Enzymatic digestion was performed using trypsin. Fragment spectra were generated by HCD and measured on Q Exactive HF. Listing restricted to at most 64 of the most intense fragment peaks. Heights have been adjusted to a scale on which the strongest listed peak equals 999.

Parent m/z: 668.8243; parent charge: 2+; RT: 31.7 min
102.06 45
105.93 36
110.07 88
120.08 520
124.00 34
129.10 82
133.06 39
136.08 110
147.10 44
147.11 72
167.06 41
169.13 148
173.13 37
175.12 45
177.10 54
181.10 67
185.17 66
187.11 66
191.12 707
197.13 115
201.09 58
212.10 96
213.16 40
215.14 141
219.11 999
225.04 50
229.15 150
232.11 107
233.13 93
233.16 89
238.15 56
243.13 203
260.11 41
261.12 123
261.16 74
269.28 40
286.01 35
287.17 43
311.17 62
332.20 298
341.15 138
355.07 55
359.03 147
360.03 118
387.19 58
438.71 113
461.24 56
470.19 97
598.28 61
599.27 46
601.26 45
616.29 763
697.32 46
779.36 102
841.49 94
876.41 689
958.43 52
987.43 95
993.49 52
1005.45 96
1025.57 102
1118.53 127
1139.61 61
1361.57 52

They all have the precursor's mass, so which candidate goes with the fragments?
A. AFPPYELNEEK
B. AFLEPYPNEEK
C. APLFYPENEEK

It is B, AFLEPYPNEEK. Per candidate, the matched b and y ions number 3 for A, 10 for B and 1 for C.

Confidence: 99%
Fragment matches:
147.11 → y1+
616.29 → y5+
779.36 → y6+
876.41 → y7+
438.71 → y7++
1005.45 → y8+
1118.53 → y9+
219.11 → b2+
332.20 → b3+
461.24 → b4+
129.10 → y1-H2O+
387.19 → y3-H2O+
598.28 → y5-H2O+
599.27 → y5-NH3+
191.12 → a2+
212.10 → PN internal
215.14 → LE-CO internal
233.13 → PY-CO internal
233.16 → FL-CO internal
243.13 → LE internal
261.12 → PY internal
261.16 → FL internal
341.15 → PNE internal
470.19 → PNEE internal
601.26 → PYPNE internal
102.06 → imm E
120.08 → imm F
136.08 → imm Y